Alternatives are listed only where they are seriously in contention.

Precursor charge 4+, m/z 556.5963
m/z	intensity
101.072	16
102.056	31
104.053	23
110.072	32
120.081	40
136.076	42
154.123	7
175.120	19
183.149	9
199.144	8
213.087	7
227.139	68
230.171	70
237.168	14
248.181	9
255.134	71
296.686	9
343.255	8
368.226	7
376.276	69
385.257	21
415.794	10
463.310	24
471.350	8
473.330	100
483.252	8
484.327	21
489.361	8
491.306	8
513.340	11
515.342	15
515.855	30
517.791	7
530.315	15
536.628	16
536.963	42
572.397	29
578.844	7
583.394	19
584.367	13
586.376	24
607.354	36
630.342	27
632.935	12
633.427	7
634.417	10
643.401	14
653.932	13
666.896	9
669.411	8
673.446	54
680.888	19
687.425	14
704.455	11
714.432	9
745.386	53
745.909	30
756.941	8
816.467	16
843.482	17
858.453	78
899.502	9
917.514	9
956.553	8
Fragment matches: {"y1 +K(tmt)": 376.276, "y2 +S": 463.310, "y4 +PI": 673.446, "y5++ +K(tmt)": 515.855, "y6++ +I": 572.397, "y7++ +Y": 653.932, "y8++ +T": 704.455, "b1 +(tmt)-L": 343.255, "b3 +AT": 515.342, "b4 +A": 586.376, "b5 +T": 687.425, "b6 +E": 816.467, "b7 +T": 917.514, "b5-H2O": 669.411, "b7-H2O": 899.502, "internal-YIK(tmt)": 634.417, "immonium E": 102.056, "immonium Y": 136.076, "cleaved tag": 230.171}
Candidate sequences:
  (tmt)-LATATETYIK(tmt)PISK(tmt) (99%)
Elemental formula: C94[13C]12H178N19[15N]3O28
Calculated mass: 2222.3495 Da
Share of listed intensity explained: 33%
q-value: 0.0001
Protein: Unconventional myosin-Va (Myo5a, Q9QYF3)
Location: 380-393
Organism: Rattus norvegicus
Measured neutral mass: 2222.356 Da
Stretches of unproven order: A2-T3, P11-I12

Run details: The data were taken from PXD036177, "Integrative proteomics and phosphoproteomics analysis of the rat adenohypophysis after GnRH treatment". The material is from Rattus norvegicus. Experimental condition: material: adenohypophysis; multiplexed conditions: negative control and GnRH (gonadorelin) treated. The digesting enzyme was trypsin. Acquired on Q Exactive HF with HCD.